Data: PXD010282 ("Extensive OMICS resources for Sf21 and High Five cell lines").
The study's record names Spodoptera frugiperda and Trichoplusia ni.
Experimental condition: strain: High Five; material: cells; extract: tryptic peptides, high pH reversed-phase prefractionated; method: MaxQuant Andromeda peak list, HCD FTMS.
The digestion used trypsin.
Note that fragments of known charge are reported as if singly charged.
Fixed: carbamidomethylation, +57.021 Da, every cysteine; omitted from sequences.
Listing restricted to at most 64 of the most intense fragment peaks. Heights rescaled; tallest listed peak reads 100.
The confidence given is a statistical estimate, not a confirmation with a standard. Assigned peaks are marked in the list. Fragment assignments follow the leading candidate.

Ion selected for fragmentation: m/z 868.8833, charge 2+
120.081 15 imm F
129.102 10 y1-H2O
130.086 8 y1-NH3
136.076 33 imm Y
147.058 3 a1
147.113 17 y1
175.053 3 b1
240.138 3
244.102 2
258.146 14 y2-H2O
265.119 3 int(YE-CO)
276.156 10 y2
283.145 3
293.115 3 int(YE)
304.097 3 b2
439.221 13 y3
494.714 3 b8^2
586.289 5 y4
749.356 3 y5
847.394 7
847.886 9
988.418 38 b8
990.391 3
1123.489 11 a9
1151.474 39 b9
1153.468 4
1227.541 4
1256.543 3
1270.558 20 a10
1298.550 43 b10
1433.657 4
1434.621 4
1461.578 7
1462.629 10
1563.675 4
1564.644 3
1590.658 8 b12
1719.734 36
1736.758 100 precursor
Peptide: (+43.01)-MEAAREEQYFYEK
ID confidence: 90%
Modifications: carbamylation on the N-terminus
Elemental formula: C76H109N19O26S
Calculated mass: 1735.7512 Da
Mass error: +0.5 ppm
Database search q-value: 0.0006
Protein: Regulatory protein zeste (LOC113496584, A0A7E5VTL3)
Species: Trichoplusia ni
Residues the ladder does not order: A3-Q8